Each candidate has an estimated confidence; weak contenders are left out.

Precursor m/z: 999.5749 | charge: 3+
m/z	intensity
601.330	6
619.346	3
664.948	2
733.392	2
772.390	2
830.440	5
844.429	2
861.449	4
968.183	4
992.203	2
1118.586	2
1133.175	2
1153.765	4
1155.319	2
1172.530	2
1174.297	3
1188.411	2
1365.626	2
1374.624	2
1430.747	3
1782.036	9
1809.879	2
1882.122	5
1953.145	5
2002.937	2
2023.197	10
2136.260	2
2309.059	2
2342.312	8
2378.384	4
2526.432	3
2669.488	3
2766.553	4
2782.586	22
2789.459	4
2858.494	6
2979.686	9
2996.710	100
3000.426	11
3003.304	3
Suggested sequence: TIIGSFNGALAAVPVQDLGSTVIKEVLKR (confidence 0.90)
Modifications: none
Monoisotopic mass: 2995.7070 Da
Mass error: -1.4 ppm
Matched intensity: 63%
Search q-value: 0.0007
Source protein: Acetyl-CoA acetyltransferase, cytosolic (ACAT2, Q9BWD1)
Protein positions: 16-44
Organism: Homo sapiens
Observed mass: 2995.703 Da
Residues the ladder does not order: T1-I2, G4-F6, G8-A9, A11-V13, P14-R29
Annotation:
601.330	6	b6-H2O
619.346	3	b6
664.948	2	?
733.392	2	b7
772.390	2	b8-H2O
830.440	5	?
844.429	2	b9-NH3
861.449	4	b9
968.183	4	?
992.203	2	?
1118.586	2	?
1133.175	2	?
1153.765	4	?
1155.319	2	?
1172.530	2	?
1174.297	3	?
1188.411	2	?
1365.626	2	?
1374.624	2	?
1430.747	3	?
1782.036	9	y16
1809.879	2	?
1882.122	5	?
1953.145	5	?
2002.937	2	?
2023.197	10	y19
2136.260	2	y20
2309.059	2	?
2342.312	8	?
2378.384	4	y23
2526.432	3	?
2669.488	3	y26
2766.553	4	?
2782.586	22	y27
2789.459	4	?
2858.494	6	?
2979.686	9	?
2996.710	100	precursor
3000.426	11	?
3003.304	3	?

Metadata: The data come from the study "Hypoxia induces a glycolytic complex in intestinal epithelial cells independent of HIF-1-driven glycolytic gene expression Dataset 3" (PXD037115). Sample organism: Homo sapiens. The study asks how hypoxia promotes glycolysis beyond HIF-1-driven transcription of glycolytic enzymes. Rate-limiting glycolytic enzymes were immunoprecipitated from Caco-2 intestinal epithelial cells kept in normoxia or hypoxia (1% O2), and their interactomes were analysed by mass spectrometry. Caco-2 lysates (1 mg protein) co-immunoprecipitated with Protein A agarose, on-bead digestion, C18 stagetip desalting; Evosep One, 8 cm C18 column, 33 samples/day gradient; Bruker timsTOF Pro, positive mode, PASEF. Enzyme used for proteolysis: trypsin. Processing: isotope clusters collapsed and converted to charge 1; other peaks left as measured.